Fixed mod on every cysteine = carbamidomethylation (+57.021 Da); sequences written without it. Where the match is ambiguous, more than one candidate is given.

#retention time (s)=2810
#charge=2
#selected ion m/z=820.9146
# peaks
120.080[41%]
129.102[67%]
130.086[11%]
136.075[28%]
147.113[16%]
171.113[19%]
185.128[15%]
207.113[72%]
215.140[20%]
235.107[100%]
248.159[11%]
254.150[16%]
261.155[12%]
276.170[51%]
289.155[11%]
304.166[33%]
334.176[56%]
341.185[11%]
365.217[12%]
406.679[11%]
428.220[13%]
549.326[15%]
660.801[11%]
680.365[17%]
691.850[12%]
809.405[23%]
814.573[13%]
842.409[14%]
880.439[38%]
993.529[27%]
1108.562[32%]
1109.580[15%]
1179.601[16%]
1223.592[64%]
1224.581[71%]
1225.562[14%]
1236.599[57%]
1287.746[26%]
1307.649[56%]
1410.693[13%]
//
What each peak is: 147.113 is y1 +K | 248.159 is y2 +T | 549.326 is y5 +STL | 680.365 is y6 +M | 809.405 is y7 +E | 880.439 is y8 +A | 993.529 is y9 +I | 1108.562 is y10 +D | 1179.601 is y11 +A | 1236.599 is y12 +G | 1307.649 is y13 +A | 235.107 is b2 +SF | 334.176 is b3 +V | 129.102 is y1-H2O | 130.086 is y1-NH3 | 207.113 is a2 | 171.113 is int. VA | 185.128 is int. IA | 215.140 is int. TL | 120.080 is imm F
Candidate: SFVAGADIAEMSTLTK (prob. 0.99)
Calculated monoisotopic mass: 1639.8127 Da
Source protein: short-chain-enoyl-CoA hydratase (crt, B0M9N3)
Organism: Anaerostipes caccae
Order not fixed by the main ion series: S1-F2, S12-L14

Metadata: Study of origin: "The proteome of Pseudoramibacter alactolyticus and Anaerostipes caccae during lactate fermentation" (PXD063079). The study's record names Anaerostipes caccae and Pseudoramibacter alactolyticus. Experimental condition: material: cells; time: mid-exponential phase. Digestion was done with trypsin. Fragmentation: HCD; instrument: Q Exactive.